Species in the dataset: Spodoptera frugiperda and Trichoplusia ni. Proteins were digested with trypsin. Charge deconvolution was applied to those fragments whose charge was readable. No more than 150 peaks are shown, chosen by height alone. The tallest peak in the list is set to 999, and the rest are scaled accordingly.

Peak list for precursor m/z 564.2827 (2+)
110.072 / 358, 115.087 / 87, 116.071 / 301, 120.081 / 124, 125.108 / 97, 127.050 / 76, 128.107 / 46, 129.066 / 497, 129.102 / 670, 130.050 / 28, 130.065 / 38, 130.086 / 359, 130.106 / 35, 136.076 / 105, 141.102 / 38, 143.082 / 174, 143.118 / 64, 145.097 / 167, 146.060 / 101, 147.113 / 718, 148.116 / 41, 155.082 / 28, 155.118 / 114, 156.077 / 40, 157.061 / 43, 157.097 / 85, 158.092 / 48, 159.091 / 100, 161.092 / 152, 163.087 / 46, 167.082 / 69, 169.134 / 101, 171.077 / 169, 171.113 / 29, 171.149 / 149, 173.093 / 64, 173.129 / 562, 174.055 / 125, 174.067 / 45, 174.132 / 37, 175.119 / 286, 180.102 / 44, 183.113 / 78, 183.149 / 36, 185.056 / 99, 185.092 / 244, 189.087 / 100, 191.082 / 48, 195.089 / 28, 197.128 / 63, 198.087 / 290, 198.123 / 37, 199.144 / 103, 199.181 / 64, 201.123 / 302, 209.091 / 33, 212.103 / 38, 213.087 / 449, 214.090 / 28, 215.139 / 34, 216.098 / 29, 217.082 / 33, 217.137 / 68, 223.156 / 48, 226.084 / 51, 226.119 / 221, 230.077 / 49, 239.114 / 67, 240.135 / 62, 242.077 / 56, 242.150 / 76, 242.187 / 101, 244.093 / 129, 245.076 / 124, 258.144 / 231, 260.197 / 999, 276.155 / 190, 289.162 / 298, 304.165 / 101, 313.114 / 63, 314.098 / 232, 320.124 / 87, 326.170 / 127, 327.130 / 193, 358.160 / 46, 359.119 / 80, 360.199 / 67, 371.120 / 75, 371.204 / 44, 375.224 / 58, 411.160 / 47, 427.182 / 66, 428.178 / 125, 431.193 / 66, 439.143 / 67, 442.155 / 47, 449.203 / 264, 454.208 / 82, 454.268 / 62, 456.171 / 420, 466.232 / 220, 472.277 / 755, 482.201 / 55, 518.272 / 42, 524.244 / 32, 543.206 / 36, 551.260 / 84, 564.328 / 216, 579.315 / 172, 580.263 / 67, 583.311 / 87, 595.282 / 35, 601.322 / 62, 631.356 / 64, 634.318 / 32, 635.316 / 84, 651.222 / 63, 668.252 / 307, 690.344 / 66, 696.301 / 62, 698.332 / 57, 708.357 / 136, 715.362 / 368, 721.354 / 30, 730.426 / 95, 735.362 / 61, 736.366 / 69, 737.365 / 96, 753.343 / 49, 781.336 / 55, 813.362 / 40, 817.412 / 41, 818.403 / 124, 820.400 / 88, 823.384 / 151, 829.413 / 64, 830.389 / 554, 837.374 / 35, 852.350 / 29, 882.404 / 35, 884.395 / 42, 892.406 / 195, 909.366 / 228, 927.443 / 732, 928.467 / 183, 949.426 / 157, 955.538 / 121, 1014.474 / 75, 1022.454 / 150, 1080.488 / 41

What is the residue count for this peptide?
Residues: 10.

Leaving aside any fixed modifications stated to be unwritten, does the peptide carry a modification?
No modifications to list.

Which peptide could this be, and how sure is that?
LSPDNEPDLK
Confidence: very high, 99%
Competing matches: none close

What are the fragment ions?
147.113	y1
260.197	y2
375.224	y3
472.277	y4
601.322	y5
715.362	y6
830.389	y7
927.443	y8
1014.474	y9
201.123	b2
753.343	b7
129.102	y1-18
130.086	y1-17
242.187	y2-18
454.268	y4-18
583.311	y5-18
698.332	y6-17
813.362	y7-17
183.113	b2-18
173.129	a2
326.170	int PDL
327.130	int PDN
359.119	int DNE
456.171	int PDNE
668.252	int PDNEPD
148.116	y1 isotope
174.132	a2 isotope

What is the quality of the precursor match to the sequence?
Calculation gives m/z 564.2826, hence an error of +0.2 ppm.

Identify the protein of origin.
Ubiquitin-protein ligase E3C (LOC118269654, A0A9R0EKJ6, Spodoptera frugiperda), residues 748 to 757 (not unique: other genes encoding it, 2).

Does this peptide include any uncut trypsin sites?
No.

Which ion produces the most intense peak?
The ion y2 accounts for m/z 260.197: the last 2 residues (LK), charge 1+.